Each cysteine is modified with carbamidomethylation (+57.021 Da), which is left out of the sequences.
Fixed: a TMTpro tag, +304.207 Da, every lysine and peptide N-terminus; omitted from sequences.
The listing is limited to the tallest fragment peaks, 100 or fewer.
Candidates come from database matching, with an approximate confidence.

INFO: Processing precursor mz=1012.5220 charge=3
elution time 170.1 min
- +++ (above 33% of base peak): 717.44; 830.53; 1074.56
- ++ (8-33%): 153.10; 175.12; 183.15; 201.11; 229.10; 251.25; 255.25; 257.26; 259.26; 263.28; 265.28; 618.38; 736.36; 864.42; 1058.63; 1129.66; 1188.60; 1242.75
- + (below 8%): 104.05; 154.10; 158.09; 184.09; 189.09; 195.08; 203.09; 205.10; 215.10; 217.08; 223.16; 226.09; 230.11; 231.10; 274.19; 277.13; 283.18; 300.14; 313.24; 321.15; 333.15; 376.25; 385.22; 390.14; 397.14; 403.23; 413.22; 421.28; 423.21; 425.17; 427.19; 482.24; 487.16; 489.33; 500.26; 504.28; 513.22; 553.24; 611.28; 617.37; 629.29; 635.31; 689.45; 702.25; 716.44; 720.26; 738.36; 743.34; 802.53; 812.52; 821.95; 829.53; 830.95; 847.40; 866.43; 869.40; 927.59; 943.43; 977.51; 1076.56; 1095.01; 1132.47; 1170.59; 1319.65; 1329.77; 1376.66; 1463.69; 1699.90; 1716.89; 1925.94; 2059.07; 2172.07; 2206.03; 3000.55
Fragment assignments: 175.12 y1, 274.19 y2, 403.23 y3, 504.28 y4, 635.31 y5, 736.36 y6, 864.42 y7, 977.51 y8, 1074.56 y9, 1188.60 y10, 1319.65 y11, 1376.66 y12, 1463.69 y13, 2206.03 y20, 376.25 b1, 489.33 b2, 618.38 b3, 717.44 b4, 830.53 b5, 927.59 b6, 1058.63 b7, 1129.66 b8, 1242.75 b9, 1329.77 b10, 1716.89 b14, 2059.07 b17, 158.09 y1-NH3, 385.22 y3-H2O, 847.40 y7-NH3, 1170.59 y10-H2O, 1095.01 y20-NH3(2+), 812.52 b5-H2O, 1699.90 b14-NH3, 689.45 a4, 802.53 a5, 189.09 int. SE-CO, 201.11 int. PM-CO, 217.08 int. SE, 229.10 int. PM, 230.11 int. QT, 300.14 int. PMA, 390.14 int. NSGM, 413.22 int. IPMA, 500.26 int. PMALS, 104.05 immonium M
Possible sequences:
* ALEVIPMALSENSGMNPIQTMTEVR (confidence 99%)
Theoretical neutral mass: 3034.5462 Da | Mass error: -0.7 ppm | Explained intensity: 68% | Cleavages seen: 23 of 24 | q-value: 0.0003 | Protein: T-complex protein 1 subunit epsilon (Cct5, G3H7K5) | Neutral mass: 3034.544 Da

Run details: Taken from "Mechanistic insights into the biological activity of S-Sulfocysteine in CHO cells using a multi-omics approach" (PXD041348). Sampled organism(s): Cricetulus griseus. Sample conditions: run type: fraction series; strain: CHO-K1 GS; material: cells; extract: tryptic peptides, high pH reversed-phase fraction; fraction: fraction 3. The protease here was trypsin. Instrument of acquisition: timsTOF Pro.